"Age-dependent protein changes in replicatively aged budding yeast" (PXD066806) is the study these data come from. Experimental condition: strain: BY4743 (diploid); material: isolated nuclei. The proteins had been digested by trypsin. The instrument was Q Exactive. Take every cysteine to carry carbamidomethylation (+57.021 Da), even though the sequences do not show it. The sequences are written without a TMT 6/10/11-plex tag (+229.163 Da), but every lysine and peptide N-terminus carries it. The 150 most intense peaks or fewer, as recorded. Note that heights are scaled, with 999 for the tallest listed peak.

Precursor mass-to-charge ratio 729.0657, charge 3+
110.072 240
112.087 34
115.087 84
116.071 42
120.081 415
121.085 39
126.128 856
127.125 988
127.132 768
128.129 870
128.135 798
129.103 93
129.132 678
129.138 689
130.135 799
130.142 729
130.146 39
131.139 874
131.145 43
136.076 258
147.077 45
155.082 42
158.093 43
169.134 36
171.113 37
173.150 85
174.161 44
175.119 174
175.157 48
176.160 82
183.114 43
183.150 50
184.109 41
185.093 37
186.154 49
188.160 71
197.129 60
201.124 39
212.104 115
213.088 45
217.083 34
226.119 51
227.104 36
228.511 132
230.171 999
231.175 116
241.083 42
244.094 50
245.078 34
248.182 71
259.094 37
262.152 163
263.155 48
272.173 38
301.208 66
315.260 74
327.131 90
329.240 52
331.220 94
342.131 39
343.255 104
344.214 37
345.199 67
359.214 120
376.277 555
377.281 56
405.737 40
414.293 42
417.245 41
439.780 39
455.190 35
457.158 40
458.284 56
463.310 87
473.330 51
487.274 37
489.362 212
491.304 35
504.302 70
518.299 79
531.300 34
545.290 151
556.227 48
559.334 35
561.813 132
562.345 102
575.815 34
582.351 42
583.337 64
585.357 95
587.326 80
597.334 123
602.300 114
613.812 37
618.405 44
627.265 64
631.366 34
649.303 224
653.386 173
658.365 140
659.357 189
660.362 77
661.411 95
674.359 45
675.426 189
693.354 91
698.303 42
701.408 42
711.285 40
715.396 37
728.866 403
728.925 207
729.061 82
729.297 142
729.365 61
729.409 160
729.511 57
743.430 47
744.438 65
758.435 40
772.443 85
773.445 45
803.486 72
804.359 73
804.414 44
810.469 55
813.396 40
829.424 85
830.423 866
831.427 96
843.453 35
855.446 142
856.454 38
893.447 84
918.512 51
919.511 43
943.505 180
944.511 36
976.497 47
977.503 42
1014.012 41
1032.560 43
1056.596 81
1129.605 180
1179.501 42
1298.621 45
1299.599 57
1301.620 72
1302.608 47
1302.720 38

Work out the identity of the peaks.
376.277 y1+ +K
489.362 y2+ +I
618.405 y3+ +E
675.426 y4+ +G
803.486 y5+ +Q
918.512 y6+ +D
1032.560 y7+ +N
1129.605 y8+ +P
344.214 b1+ +N
545.290 b3+ +SN
715.396 b5+ +LG
830.423 b6+ +D
943.505 b7+ +I
1056.596 b8+ +I
813.396 b6-NH3+
327.131 internal PND
455.190 internal PNDQ
230.171 whole tag
126.128 reporter ion
127.125 reporter ion
127.132 reporter ion
128.129 reporter ion
128.135 reporter ion
129.132 reporter ion
129.138 reporter ion
130.135 reporter ion
130.142 reporter ion
130.146 reporter ion
131.139 reporter ion
131.145 reporter ion
231.175 whole tag isotope
377.281 y1+ isotope
831.427 b6+ isotope
919.511 y6+ isotope
944.511 b7+ isotope

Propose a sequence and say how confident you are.
NSNLGDIIPNDQGEIK (0.99)

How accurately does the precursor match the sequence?
Compared with the calculated m/z (729.0670), the error amounts to -1.8 ppm.

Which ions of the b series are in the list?
b1, b3, b5, b6, b7 and b8.

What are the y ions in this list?
y1, y2, y3, y4, y5, y6, y7 and y8.